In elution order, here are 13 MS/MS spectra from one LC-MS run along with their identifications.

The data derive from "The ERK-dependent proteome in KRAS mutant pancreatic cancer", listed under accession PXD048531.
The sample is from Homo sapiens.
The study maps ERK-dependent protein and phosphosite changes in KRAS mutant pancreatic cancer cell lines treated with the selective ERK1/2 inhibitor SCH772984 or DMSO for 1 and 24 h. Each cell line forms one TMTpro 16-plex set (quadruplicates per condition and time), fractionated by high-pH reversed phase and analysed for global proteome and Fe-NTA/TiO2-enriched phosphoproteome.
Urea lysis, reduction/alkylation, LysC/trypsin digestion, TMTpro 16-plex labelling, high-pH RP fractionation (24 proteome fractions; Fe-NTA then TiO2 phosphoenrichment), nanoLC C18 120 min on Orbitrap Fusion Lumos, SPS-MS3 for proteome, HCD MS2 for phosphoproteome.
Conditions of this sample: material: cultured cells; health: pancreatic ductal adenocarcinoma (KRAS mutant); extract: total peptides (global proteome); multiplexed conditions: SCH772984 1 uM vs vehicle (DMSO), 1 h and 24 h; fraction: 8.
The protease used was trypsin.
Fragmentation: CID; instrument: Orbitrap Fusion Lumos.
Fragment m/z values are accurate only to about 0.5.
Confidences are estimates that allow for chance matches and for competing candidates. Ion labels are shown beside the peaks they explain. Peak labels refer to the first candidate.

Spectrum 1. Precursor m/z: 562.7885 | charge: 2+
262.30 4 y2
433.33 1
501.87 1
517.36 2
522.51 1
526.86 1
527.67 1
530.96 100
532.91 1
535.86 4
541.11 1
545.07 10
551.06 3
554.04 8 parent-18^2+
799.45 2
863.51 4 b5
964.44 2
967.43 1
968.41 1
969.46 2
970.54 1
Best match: [TMTpro]-QGPM[Oxidation]ESR (confidence 0.90)
Molecular formula: C39[13C]7H78N12[15N]2O16S
Bond coverage: 1 of 6
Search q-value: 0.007
Protein's organism: Homo sapiens

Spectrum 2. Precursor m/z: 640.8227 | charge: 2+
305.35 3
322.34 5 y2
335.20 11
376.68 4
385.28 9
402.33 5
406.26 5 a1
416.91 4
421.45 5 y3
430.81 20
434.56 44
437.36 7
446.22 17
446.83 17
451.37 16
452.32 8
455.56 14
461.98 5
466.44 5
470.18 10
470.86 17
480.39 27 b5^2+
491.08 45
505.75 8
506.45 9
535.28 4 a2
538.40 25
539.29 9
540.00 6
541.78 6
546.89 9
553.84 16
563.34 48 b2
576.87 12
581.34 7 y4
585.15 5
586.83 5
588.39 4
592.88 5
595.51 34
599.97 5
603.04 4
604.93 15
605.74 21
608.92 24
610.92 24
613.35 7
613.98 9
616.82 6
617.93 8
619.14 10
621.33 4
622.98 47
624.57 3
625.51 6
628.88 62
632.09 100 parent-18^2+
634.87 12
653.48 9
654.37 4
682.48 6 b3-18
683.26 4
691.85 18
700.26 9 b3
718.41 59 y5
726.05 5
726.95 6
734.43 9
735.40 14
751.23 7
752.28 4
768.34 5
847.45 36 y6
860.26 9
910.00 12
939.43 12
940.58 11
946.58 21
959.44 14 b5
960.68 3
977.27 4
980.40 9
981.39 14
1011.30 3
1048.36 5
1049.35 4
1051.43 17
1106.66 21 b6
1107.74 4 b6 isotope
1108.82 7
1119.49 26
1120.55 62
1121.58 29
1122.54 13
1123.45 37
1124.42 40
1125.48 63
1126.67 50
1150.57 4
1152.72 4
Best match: [TMTpro]-EEHC[Carbamidomethyl]VFR (confidence 0.95)
Molecular formula: C49[13C]7H86N14[15N]2O16S
Bond coverage: 6 of 6
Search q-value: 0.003
Protein's organism: Homo sapiens

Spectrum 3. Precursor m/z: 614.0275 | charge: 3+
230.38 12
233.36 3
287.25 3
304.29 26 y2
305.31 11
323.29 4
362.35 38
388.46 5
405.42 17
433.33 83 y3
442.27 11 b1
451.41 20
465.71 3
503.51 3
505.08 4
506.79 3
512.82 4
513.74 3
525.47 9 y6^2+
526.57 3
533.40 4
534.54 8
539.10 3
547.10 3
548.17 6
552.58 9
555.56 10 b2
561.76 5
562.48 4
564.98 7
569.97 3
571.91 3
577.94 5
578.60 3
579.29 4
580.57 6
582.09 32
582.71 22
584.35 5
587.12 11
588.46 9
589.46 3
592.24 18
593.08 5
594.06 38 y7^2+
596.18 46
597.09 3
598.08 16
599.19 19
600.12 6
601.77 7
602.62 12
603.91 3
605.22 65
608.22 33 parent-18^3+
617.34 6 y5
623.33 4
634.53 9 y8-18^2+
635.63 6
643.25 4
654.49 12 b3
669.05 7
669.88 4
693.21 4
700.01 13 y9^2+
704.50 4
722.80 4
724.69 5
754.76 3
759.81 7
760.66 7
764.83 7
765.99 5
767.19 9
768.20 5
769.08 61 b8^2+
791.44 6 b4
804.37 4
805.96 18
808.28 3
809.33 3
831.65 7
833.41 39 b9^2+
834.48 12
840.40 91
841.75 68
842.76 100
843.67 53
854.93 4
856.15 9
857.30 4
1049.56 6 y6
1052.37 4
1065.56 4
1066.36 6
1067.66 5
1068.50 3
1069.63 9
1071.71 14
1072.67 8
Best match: [TMTpro]-HLVHK[TMTpro]PSEER (confidence 0.99)
Molecular formula: C69[13C]14H136N20[15N]4O22
Bond coverage: 8 of 9
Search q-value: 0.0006
Protein's organism: Homo sapiens

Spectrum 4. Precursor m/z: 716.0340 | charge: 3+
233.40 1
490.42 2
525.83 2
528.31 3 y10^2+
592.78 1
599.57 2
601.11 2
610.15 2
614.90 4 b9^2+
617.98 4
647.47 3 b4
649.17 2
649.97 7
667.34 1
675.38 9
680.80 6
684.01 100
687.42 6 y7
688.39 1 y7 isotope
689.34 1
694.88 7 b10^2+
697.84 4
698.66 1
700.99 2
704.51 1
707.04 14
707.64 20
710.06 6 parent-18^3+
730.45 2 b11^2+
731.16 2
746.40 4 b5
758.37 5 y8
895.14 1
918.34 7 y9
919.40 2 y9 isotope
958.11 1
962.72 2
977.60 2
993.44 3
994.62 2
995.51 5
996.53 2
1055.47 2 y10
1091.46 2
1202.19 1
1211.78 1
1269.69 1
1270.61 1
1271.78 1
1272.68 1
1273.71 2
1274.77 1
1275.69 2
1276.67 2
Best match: [TMTpro]-ATVAVSEEHC[Carbamidomethyl]APGATSVR (confidence 0.90)
Molecular formula: C83[13C]7H149N25[15N]2O31S
Bond coverage: 6 of 17
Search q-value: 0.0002
Protein's organism: Homo sapiens

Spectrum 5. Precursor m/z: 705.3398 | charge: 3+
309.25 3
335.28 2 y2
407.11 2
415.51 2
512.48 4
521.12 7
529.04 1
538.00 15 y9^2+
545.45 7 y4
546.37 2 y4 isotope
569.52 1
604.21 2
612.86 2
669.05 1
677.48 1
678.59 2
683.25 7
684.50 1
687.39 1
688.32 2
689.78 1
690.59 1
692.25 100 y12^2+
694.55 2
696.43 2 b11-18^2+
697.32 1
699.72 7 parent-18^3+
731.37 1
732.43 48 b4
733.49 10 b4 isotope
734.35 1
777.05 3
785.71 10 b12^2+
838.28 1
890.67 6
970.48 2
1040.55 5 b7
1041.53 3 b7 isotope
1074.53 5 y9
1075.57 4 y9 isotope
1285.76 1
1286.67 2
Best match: [TMTpro]-ESPNPPNPSGQC[Carbamidomethyl]PIC[Carbamidomethyl]R (confidence 0.90)
Molecular formula: C81[13C]7H141N25[15N]2O29S2
Bond coverage: 4 of 15
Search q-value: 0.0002
Protein's organism: Homo sapiens

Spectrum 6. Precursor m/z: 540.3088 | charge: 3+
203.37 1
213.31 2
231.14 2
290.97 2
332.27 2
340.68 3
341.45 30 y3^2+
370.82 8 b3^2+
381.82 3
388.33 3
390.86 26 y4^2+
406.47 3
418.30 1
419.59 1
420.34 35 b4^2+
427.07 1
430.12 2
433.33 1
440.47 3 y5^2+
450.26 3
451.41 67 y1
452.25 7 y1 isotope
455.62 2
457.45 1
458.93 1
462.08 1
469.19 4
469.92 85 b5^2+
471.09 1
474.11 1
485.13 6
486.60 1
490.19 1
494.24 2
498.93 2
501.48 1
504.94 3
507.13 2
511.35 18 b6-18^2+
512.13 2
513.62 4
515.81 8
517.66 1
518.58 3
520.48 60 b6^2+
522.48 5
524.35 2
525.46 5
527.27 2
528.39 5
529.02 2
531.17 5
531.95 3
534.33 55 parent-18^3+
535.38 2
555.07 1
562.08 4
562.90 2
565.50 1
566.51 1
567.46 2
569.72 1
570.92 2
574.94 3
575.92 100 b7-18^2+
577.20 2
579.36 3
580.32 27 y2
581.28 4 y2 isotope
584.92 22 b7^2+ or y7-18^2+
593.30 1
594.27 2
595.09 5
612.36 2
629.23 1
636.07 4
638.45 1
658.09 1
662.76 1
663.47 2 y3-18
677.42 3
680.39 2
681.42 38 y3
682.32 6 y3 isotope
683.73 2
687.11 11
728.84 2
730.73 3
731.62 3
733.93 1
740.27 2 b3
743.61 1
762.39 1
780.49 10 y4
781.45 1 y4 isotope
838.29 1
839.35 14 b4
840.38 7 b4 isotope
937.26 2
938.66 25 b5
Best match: [TMTpro]-QC[Carbamidomethyl]FVVTEK[TMTpro] (confidence 0.99)
Molecular formula: C60[13C]14H121N13[15N]4O20S
Bond coverage: 5 of 7
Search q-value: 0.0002
Protein's organism: Homo sapiens

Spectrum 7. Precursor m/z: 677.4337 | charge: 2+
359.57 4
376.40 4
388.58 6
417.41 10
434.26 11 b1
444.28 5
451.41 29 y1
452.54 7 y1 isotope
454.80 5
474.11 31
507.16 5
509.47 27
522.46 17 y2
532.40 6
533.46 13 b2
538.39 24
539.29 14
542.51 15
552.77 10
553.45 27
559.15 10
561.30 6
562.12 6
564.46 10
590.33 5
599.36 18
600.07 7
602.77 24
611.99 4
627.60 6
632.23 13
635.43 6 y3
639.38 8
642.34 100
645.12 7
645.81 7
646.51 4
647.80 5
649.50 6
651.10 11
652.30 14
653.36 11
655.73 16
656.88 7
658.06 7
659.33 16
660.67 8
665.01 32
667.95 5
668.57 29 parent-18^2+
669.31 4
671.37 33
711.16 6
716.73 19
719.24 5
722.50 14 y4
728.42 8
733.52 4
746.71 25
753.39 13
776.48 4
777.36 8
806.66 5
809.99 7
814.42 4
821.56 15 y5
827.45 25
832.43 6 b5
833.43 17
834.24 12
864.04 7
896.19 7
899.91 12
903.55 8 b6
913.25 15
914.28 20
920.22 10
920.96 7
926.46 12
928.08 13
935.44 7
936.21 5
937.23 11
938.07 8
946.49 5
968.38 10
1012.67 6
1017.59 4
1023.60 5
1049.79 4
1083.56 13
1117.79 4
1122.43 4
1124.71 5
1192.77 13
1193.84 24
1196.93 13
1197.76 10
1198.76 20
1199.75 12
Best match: [TMTpro]-EVVSLAK[TMTpro] (confidence 0.90)
Molecular formula: C49[13C]14H110N10[15N]4O17
Bond coverage: 6 of 6
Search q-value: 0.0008
Protein's organism: Homo sapiens

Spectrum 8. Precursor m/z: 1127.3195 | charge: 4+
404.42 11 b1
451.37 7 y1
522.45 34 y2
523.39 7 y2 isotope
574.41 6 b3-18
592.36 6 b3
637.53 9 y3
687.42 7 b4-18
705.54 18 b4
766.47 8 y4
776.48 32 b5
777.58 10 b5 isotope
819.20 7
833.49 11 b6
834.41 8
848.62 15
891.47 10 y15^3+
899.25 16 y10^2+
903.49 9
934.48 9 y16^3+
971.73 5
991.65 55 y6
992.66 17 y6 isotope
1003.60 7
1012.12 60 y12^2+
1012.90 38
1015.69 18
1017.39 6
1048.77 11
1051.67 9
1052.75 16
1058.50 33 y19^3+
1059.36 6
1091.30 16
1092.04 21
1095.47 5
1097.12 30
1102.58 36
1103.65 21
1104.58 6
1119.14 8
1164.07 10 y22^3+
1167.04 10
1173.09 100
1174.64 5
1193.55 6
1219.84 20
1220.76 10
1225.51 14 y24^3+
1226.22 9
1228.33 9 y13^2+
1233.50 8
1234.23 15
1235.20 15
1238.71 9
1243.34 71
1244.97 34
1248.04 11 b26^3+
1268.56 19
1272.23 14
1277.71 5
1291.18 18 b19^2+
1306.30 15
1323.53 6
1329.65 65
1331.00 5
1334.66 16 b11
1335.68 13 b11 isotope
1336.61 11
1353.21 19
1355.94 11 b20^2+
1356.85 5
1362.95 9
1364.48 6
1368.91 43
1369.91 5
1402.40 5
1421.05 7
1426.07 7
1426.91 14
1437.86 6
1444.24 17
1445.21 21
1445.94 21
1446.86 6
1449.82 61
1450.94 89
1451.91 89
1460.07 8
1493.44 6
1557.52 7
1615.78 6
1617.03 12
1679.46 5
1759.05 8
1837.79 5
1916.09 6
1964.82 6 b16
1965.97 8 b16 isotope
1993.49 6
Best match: [TMTpro]-VSTLAGPSSDDENEEESK[TMTpro]PEK[TMTpro]EDEPQEDAK[TMTpro] (confidence 0.99)
Molecular formula: C165[13C]28H309N39[15N]8O74
Bond coverage: 19 of 29
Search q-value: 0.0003
Protein's organism: Homo sapiens

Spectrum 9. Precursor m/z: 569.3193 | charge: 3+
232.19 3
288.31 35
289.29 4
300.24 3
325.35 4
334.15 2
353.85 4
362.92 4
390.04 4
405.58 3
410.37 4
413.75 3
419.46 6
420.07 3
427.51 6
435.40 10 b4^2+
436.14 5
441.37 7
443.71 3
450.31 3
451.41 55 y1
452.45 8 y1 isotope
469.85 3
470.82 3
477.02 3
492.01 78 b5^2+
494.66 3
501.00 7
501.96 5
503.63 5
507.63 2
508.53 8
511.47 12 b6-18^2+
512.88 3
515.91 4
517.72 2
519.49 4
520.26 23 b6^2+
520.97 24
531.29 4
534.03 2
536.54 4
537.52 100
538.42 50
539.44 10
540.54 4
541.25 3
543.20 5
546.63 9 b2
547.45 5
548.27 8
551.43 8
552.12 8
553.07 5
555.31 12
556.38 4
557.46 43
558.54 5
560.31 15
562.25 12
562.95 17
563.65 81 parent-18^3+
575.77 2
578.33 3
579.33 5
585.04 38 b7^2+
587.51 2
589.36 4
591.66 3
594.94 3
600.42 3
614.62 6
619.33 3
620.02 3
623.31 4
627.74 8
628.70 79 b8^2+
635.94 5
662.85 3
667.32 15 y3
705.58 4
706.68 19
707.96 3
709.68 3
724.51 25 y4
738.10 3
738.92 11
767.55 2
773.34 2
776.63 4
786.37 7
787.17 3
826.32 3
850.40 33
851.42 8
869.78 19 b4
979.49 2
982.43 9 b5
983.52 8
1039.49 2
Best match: [TMTpro]-QIC[Carbamidomethyl]YLGESK[TMTpro] (confidence 0.99)
Molecular formula: C63[13C]14H126N14[15N]4O22S
Bond coverage: 6 of 8
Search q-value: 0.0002
Protein's organism: Homo sapiens

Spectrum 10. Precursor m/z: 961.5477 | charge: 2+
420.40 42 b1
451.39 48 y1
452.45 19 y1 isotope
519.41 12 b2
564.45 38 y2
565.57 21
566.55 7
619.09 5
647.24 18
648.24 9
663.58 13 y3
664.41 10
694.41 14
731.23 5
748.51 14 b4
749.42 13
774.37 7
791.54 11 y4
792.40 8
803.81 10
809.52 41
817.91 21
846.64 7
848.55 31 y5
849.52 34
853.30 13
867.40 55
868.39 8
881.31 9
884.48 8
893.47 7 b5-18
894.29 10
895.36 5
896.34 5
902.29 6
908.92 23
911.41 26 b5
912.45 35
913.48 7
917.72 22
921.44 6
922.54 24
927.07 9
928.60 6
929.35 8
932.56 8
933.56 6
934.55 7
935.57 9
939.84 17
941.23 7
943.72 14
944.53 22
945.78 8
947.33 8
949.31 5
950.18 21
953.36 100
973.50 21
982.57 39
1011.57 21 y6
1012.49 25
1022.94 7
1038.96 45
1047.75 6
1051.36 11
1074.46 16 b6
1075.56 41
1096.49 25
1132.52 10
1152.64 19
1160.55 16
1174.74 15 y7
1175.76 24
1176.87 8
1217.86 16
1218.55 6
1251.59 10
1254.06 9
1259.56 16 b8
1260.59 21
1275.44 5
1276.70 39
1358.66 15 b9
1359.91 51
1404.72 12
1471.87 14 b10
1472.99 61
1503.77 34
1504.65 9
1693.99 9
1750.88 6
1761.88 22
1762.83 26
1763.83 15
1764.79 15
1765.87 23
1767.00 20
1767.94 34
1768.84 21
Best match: [TMTpro]-DVQTYYGQVLK[TMTpro] (confidence 0.99)
Molecular formula: C76[13C]14H142N16[15N]4O25
Bond coverage: 9 of 10
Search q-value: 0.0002
Protein's organism: Homo sapiens

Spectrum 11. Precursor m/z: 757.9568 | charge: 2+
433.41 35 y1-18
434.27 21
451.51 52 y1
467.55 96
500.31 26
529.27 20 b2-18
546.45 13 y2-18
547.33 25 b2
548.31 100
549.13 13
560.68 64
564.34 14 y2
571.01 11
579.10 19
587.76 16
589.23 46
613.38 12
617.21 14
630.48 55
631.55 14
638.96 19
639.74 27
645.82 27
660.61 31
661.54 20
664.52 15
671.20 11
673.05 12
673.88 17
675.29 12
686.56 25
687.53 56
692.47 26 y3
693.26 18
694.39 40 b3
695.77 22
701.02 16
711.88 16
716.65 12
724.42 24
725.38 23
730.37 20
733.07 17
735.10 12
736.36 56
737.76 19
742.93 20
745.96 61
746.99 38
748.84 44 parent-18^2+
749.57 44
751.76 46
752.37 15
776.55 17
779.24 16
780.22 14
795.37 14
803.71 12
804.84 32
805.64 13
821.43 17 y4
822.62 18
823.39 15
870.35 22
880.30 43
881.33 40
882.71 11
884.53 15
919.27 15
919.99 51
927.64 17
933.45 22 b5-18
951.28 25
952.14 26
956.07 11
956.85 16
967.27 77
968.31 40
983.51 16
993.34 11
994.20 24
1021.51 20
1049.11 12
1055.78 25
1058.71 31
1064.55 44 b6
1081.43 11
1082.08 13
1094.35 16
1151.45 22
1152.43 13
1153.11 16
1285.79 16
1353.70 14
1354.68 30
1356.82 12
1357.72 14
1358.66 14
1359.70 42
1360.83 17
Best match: [TMTpro]-ELFEQLK[TMTpro] (confidence 0.99)
Molecular formula: C58[13C]14H117N11[15N]4O19
Bond coverage: 5 of 6
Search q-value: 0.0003

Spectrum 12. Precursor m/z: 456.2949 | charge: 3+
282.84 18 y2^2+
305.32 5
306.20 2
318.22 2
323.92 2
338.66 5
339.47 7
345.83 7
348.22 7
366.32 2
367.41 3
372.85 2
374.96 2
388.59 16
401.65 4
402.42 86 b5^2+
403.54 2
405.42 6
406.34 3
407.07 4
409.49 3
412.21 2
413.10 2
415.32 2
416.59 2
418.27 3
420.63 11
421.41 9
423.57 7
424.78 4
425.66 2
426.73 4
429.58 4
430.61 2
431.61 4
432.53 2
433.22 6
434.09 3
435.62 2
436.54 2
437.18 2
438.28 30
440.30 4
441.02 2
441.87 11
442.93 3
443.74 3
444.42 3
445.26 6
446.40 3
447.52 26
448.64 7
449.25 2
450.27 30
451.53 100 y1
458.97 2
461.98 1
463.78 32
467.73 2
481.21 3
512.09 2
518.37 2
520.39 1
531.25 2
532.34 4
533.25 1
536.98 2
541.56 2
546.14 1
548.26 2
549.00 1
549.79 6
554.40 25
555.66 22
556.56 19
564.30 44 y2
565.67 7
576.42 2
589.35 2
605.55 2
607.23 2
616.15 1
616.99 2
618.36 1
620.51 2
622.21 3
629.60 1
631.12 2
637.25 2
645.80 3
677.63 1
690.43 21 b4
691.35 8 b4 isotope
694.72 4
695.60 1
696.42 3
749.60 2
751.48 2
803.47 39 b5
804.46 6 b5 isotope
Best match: [TMTpro]-AWGALIK[TMTpro] (confidence 0.95)
Molecular formula: C53[13C]14H109N11[15N]4O14
Bond coverage: 3 of 6
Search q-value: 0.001
Protein's organism: Homo sapiens

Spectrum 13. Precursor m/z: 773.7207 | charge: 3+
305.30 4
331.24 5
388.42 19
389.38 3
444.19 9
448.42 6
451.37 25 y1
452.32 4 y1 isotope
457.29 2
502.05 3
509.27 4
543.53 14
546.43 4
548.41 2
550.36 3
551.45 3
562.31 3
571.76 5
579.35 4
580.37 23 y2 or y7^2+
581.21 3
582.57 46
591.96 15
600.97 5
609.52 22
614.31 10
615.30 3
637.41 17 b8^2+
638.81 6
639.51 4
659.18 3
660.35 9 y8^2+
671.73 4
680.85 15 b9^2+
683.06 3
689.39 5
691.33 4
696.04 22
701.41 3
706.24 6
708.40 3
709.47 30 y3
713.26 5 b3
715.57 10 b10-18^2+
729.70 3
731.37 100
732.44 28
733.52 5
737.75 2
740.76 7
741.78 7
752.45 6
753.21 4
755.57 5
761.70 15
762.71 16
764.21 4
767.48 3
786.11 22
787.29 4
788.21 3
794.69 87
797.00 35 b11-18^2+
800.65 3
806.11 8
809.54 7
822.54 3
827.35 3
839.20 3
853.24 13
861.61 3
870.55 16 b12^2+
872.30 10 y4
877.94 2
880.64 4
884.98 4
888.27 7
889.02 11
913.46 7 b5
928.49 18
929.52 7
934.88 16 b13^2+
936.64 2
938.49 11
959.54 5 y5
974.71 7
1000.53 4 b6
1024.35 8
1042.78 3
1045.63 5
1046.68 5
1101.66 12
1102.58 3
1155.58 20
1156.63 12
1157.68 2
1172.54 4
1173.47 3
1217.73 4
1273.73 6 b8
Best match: [TMTpro]-TFC[Carbamidomethyl]SLSC[Carbamidomethyl]LSSYEEK[TMTpro] (confidence 0.99)
Molecular formula: C88[13C]14H161N19[15N]4O33S2
Bond coverage: 9 of 13
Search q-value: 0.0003
Protein's organism: Homo sapiens